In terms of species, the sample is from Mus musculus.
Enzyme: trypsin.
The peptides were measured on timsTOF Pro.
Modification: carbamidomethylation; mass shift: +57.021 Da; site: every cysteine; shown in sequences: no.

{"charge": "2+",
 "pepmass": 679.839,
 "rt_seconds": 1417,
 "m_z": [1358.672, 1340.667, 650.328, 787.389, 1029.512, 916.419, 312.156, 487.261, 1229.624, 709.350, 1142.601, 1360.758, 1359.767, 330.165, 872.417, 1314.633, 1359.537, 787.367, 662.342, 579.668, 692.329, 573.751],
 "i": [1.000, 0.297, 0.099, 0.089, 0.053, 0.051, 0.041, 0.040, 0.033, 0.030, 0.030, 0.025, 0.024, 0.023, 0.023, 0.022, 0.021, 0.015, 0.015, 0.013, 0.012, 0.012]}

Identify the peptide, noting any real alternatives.
ESLLEHYGGTPR, 0.99

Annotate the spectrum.
487.26,y5
650.33,y6
787.39,y7
916.42,y8
1029.51,y9
1142.60,y10
1229.62,y11
330.17,b3
709.35,b6
872.42,b7
312.16,b3-18
1358.67,parent

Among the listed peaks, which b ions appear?
b3, b6 and b7.

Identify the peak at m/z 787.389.
At m/z 787.389: y7, corresponding to the last 7 residues (HYGGTPR), charge 1+.